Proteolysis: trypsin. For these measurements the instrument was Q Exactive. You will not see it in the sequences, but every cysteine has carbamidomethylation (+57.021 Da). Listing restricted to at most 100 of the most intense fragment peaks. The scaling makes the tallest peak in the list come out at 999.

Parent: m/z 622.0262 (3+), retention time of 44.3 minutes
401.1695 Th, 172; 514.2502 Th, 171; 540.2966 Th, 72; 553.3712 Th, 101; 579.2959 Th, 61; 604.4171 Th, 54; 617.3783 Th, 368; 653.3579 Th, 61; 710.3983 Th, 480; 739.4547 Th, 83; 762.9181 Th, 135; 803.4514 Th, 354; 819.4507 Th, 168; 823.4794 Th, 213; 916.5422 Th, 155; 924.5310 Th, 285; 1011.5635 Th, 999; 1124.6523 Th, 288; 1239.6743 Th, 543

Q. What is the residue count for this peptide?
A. The peptide is 17 residues long.

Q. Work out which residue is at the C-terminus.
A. R (arginine).

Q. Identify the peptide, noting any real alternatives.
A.
* IIIDGIDISTLGLHDLR | 0.99

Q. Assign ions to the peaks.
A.
| m/z | ion |
|---|---|
| 1011.5635 | y9 |
| 1239.6743 | y11 |
| 710.3983 | y6 |
| 1124.6523 | y10 |
| 924.5310 | y8 |
| 823.4794 | y7 |
| 401.1695 | internal DGID |
| 819.4507 | y15 2+ |
| 540.2966 | y4 |

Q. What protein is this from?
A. ABC transporter C family member 4 (ABCC4, Q7DM58), residues 1332 to 1348; the same sequence is also encoded elsewhere (other genes: 4).

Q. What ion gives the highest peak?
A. The ion y9 accounts for m/z 1011.5635: the last 9 residues (STLGLHDLR), charge 1+.